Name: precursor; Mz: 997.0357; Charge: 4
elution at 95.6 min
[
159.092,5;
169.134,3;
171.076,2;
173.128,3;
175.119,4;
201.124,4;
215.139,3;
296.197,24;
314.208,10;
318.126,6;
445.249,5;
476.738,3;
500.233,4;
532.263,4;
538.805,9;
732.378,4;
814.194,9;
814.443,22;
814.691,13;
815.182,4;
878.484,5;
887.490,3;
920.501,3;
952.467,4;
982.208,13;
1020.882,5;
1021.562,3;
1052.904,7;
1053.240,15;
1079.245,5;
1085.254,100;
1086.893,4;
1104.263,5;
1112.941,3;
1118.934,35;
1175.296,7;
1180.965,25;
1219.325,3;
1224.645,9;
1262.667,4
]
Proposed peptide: VTIMWTPPDSVVSGYRVEVLPVSLPGEHGQRLPVNR [90%]
Mods: none
Precursor mass error: +2.3 ppm
Intensity explained: 74%
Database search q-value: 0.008
Precursor neutral mass: 3984.114 Da
Peak labels: 159.09 (imm. W) | 173.13 (a2) | 175.12 (y1) | 201.12 (b2) | 215.14 (TI internal) | 296.20 (b3-H2O) | 314.21 (b3) | 318.13 (MW internal) | 445.25 (b4) | 532.26 (TIMW internal) | 538.81 (y9^2+) | 732.38 (b6) | 878.48 (y16^2+) | 982.21 (y27^3+) | 1052.90 (y29^3+) | 1053.24 (y29^3+ 13C) | 1085.25 (y30^3+) | 1118.93 (y31^3+) | 1180.97 (y32^3+) | 1224.65 (y33^3+) | 1262.67 (y11)

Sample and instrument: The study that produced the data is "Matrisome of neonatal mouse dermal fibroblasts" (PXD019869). The biological source of the sample is Mus musculus. Sample conditions: material: extracellular matrix deposited by neonatal dermal fibroblasts; genotype: wild type; extract: decellularized matrix, urea solubilized, deglycosylated, Lys-C/trypsin digest. Protein digestion was performed with trypsin. The mass spectrometer was LTQ Orbitrap Velos.